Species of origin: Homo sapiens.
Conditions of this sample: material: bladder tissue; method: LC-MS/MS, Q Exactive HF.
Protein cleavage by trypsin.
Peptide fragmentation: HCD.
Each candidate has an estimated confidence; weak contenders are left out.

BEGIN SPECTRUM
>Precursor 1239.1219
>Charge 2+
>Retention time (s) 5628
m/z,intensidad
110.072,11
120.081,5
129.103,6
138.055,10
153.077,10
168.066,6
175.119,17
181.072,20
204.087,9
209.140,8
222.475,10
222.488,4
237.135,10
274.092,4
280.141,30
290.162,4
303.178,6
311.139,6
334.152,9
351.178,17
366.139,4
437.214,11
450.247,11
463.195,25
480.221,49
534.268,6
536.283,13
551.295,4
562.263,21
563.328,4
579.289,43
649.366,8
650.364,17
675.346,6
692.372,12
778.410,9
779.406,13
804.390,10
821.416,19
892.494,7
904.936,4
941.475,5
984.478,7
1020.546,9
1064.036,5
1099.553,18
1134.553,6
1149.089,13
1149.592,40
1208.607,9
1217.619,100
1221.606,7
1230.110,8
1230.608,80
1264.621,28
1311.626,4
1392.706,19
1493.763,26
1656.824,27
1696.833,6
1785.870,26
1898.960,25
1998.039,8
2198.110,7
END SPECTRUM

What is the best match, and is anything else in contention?
[Carbamyl]-HVAEVLEYTKDEQLESLFQR
Confidence: confident

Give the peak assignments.
1230.608 = prec-17(2+); 480.221 = b4; 579.289 = b5; 1149.592 = y9; 280.141 = b2; 1264.621 = y10; 1656.824 = y13; 1493.763 = y12; 1785.870 = y14; 1898.960 = y15; 181.072 = b1; 1392.706 = y11; 821.416 = b7; 1099.553 = y18(2+); 351.178 = b3; 650.364 = y5; 175.119 = y1; 1149.089 = y19(2+); 779.406 = y6; 692.372 = b6; 110.072 = H immonium; 450.247 = y3; 153.077 = a1; 1020.546 = y8; 1230.110 = prec-18(2+); 892.494 = y7; 984.478 = b8; 2198.110 = y18; 303.178 = y2; 941.475 = y15-17(2+); 120.081 = F immonium; 1064.036 = y17(2+); 1311.626 = b11-17; 551.295 = a5; 563.328 = y4